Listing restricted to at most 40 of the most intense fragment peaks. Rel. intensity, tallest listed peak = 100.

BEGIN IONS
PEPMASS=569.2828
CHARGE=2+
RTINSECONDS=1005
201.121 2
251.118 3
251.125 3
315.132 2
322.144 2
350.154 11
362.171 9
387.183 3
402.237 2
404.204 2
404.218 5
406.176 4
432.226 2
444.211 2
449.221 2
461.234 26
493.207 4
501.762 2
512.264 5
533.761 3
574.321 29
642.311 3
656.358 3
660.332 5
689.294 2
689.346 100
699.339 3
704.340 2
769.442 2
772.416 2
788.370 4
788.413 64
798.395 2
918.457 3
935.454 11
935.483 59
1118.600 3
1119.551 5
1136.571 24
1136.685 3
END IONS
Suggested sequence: AMFVDIGQEK (confidence 99%)
Elemental formula: C50H80N12O16S
Backbone bonds with an ion: 7 of 9
Taxon: Akkermansia muciniphila
Fragment assignments: 315.13 = int. GQE, 350.15 = b3, 362.17 = int. FVD, 387.18 = y3-17, 404.22 = y3, 444.21 = y4-17, 449.22 = b4, 461.23 = y4, 493.21 = int. MFVD, 533.76 = y9^2+, 574.32 = y5, 689.35 = y6, 788.41 = y7, 918.46 = y8-17, 935.48 = y8

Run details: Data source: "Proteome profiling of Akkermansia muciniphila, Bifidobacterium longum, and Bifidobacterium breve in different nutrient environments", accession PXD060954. Source species: Akkermansia muciniphila ATCC BAA-835. The sample: strain: ATCC BAA-835; treatment: monoculture; medium: BHI base medium; material: cell pellet; time: 24 h. Digestion: trypsin. The data come from timsTOF Pro.